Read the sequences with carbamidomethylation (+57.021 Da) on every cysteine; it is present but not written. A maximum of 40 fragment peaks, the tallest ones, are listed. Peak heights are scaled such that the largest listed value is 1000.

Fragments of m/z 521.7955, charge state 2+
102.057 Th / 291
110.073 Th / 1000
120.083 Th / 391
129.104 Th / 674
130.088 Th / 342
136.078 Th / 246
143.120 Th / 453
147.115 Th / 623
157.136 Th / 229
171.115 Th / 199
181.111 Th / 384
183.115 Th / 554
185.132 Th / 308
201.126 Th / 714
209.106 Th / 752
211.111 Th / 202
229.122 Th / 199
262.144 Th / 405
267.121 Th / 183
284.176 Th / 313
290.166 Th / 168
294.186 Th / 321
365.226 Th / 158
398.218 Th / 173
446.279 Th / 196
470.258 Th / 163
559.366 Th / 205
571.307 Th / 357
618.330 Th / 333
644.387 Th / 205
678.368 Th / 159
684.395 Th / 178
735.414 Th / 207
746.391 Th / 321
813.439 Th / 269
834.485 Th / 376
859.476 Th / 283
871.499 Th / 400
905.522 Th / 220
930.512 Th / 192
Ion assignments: y1 = 147.115, y2 = 294.186, y3 = 365.226, y7 = 735.414, y8 = 834.485, y9 = 905.522, b2 = 209.106, b7 = 678.368, y1-H2O = 129.104, y1-NH3 = 130.088, b3-H2O = 290.166, a2 = 181.111, imm E = 102.057, imm H = 110.073, imm F = 120.083
Suggested sequence: HAVAGIEAFK
How sure: 0.99
Other possibilities: none in contention
Elemental formula: C48H75N13O13
Theoretical neutral mass: 1041.5607 Da
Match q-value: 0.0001
Protein: Cell division protein FtsZ (ftsZ, A0A1D2K4K9)
Protein positions: 146-155
Taxon: Brochothrix thermosphacta

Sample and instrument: Sample details: material: bacterial cells; medium: meat simulation medium; time: exponential growth phase. Cleaved with trypsin. MS instrument: Q Exactive HF-X | fragmentation: HCD.